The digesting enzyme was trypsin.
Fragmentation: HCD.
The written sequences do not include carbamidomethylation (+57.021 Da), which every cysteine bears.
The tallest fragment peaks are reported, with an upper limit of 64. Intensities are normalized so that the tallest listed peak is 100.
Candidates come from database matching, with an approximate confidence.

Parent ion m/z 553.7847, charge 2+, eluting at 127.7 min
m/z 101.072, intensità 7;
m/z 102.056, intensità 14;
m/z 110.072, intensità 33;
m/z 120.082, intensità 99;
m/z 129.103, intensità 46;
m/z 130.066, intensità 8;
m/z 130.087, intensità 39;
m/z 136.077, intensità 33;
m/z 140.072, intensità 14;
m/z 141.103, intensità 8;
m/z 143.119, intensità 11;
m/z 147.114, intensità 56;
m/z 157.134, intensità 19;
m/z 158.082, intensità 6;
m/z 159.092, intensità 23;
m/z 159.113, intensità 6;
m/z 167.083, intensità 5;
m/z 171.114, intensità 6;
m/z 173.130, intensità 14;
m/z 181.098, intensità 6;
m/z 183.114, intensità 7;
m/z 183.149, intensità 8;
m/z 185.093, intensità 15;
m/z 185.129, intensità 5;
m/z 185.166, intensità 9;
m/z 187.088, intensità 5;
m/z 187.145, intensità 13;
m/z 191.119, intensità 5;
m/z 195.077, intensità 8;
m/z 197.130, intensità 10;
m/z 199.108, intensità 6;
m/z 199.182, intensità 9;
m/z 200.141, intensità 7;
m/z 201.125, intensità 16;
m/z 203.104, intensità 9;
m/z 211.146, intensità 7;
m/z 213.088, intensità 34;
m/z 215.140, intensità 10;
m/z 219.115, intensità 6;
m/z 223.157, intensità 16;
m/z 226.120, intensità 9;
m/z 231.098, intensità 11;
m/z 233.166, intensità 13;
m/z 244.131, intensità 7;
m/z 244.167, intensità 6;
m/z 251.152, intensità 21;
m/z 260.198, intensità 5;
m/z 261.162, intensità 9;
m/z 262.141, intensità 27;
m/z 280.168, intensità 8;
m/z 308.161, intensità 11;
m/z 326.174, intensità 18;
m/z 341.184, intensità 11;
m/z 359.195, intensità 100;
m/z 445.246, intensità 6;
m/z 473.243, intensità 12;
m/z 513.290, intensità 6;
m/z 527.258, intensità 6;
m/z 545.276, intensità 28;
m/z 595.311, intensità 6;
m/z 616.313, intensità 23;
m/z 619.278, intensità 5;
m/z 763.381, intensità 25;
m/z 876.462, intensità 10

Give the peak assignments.
102.06 is a1; 120.08 is F immonium; 129.10 is y1-H2O; 130.09 is y1-NH3; 147.11 is y1; 159.09 is W immonium; 187.15 is int TL-CO; 191.12 is int FA-CO; 197.13 is int TL-H2O; 203.10 is a2; 213.09 is b2-H2O; 215.14 is int TL; 219.12 is int FA; 231.10 is b2; 233.17 is int LF-CO; 244.13 is y2-H2O; 261.16 is int LF; 262.14 is y2; 326.17 is b3-H2O; 341.18 is y3-H2O; 359.20 is y3; 473.24 is b4-H2O; 545.28 is y4; 616.31 is y5; 763.38 is y6; 876.46 is y7

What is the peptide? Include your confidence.
ETLFAWPDK (99%)

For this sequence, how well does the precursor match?
Computed m/z 553.7795, giving +9.4 ppm error.

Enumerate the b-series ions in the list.
b2.